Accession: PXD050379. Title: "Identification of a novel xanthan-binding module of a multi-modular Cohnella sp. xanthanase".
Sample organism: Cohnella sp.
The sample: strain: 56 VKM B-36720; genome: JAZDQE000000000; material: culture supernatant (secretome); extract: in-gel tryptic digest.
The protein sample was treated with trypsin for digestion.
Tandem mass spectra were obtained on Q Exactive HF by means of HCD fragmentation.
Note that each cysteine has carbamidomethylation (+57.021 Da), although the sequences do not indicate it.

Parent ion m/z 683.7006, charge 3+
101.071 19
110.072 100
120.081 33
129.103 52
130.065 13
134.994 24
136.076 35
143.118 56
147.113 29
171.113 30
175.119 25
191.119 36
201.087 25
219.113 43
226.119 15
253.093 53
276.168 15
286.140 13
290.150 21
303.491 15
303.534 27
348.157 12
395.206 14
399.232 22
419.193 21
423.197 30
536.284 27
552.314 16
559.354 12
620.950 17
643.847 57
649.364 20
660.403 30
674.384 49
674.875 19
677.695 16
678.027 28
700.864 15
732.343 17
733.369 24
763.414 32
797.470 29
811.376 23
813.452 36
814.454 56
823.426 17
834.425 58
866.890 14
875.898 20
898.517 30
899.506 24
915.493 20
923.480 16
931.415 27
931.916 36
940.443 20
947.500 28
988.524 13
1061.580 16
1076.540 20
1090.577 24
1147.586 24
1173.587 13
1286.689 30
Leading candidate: HDGILINPGAYTHTSIALR [99%]
Modifications: none
Chemical formula: C91H145N27O27
Precursor mass error: -0.2 ppm
Residues whose order the peaks leave open: H1-D2, G3-I4, P8-A10, S15-L18
Annotated peaks:
ion	m/z
imm H	110.072
imm Y	136.076
y1	175.119
internal PGA	226.119
b2	253.093
internal DGI	286.140
a4	395.206
y7(2+)	399.232
b4	423.197
b5	536.284
y5	559.354
y12(2+)	643.847
b6	649.364
y6	660.403
parent-H2O(3+)	677.695
parent-NH3(3+)	678.027
y13(2+)	700.864
b7	763.414
y7	797.470
y8	898.517
y18-H2O(2+)	947.500
b10	988.524
y9	1061.580
y12	1286.689